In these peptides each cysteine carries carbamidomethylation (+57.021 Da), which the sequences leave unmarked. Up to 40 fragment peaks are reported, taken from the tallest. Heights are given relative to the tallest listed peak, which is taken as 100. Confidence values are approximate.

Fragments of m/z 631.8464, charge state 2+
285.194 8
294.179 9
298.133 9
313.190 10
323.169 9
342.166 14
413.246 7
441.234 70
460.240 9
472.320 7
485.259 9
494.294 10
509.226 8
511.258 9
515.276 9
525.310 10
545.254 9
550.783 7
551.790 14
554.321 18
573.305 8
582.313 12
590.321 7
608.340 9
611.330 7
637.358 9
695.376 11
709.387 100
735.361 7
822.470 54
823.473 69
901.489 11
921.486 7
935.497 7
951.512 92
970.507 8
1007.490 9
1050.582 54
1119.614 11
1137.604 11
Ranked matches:
  [Delta:H(2)C(2)]-VSVELTNSLFK	high
Species: Homo sapiens | Observed mass: 1261.678 Da
Assigned peaks:
285.194 8 none
294.179 9 y2
298.133 9 none
313.190 10 none
323.169 9 none
342.166 14 none
413.246 7 none
441.234 70 b4
460.240 9 none
472.320 7 none
485.259 9 none
494.294 10 y4
509.226 8 none
511.258 9 none
515.276 9 none
525.310 10 none
545.254 9 none
550.783 7 none
551.790 14 none
554.321 18 b5
573.305 8 none
582.313 12 none
590.321 7 none
608.340 9 y5
611.330 7 none
637.358 9 b6-H2O
695.376 11 none
709.387 100 y6
735.361 7 none
822.470 54 y7
823.473 69 none
901.489 11 none
921.486 7 none
935.497 7 none
951.512 92 y8
970.507 8 none
1007.490 9 none
1050.582 54 y9
1119.614 11 y10-H2O
1137.604 11 y10

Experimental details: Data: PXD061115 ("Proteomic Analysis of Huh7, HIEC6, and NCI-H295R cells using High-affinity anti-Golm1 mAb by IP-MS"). The sample material stems from Homo sapiens. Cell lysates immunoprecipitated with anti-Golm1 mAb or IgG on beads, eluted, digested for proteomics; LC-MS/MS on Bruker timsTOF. Sample conditions: strain: HIEC-6; treatment: anti-Golm1 (GP73) antibody pull-down; extract: immunoprecipitation. Digestion of the proteins employed trypsin. The spectra were recorded on Bruker Daltonics timsTOF series.